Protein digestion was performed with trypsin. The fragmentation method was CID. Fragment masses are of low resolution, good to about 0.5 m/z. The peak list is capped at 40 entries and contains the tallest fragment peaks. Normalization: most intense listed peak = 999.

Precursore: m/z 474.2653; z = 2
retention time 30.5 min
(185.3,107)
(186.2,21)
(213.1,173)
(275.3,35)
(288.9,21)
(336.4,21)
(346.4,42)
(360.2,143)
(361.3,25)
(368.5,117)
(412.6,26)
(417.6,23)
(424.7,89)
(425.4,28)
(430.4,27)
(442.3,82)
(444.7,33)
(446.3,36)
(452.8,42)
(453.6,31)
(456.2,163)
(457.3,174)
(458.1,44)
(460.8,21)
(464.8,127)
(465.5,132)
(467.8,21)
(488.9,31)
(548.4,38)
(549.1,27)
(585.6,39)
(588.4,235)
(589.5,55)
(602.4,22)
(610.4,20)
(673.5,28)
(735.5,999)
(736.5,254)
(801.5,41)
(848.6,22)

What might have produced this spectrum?
VIM(ox)IEAGAK
Match confidence: 99%

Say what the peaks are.
mz,ion
275.3,y3
346.4,y4
588.4,y6
735.5,y7
368.5,y7(2+)
848.6,y8
213.1,b2
360.2,b3
602.4,b5
673.5,b6
801.5,b8
457.3,y5-H2O
185.3,a2
465.5,precursor-H2O(2+)
361.3,b3 M+1
458.1,y5-H2O M+1
589.5,y6 M+1
736.5,y7 M+1

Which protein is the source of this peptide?
Polyribonucleotide nucleotidyltransferase (pnp, A0A1M6CEG3, Butyrivibrio fibrisolvens), residues 184 to 192.

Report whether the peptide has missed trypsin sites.
Missed cleavages: none.

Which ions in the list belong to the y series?
y3, y4, y6, y7 and y8.

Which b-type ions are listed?
b2, b3, b5, b6 and b8.